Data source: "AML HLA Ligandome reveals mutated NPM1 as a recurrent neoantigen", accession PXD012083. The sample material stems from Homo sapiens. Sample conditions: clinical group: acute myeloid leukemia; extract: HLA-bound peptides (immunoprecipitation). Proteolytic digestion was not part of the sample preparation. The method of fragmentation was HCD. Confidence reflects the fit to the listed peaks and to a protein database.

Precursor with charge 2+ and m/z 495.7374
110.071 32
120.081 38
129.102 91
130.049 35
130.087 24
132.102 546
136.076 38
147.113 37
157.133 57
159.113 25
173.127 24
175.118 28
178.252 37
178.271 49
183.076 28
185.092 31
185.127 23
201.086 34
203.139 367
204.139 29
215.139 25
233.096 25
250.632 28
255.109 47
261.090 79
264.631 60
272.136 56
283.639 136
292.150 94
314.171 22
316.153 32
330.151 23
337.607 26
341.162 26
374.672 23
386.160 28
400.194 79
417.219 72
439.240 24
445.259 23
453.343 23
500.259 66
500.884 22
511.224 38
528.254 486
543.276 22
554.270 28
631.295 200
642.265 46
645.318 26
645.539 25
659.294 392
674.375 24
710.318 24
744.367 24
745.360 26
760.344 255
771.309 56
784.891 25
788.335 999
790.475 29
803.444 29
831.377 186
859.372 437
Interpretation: DRQQMEAL
Certainty: 0.99
Also possible: none close
Elemental formula: C39H67N13O15S; Monoisotopic mass: 989.4600 Da; Intensity explained: 76%; Bond coverage: 6 of 7; Protein: C-type lectin domain family 11 member A (CLEC11A, Q9Y240); Measured neutral mass: 989.460 Da
Annotation: 788.335 b6 | 132.102 y1 | 528.254 b4 | 859.372 b7 | 659.294 b5 | 203.139 y2 | 760.344 a6 | 631.295 a5 | 831.377 a7 | 400.194 b3 | 261.090 int ME | 500.259 a4 | 264.631 b4 2+ | 771.309 b6-NH3 | 272.136 b2 | 255.109 b2-NH3 | 642.265 b5-NH3 | 511.224 b4-NH3 | 201.086 int EA | 386.160 b6-NH3 2+ | 183.076 int EA-H2O | 233.096 int ME-CO | 330.151 b5 2+ | 185.127 y2-H2O | 314.171 y3-H2O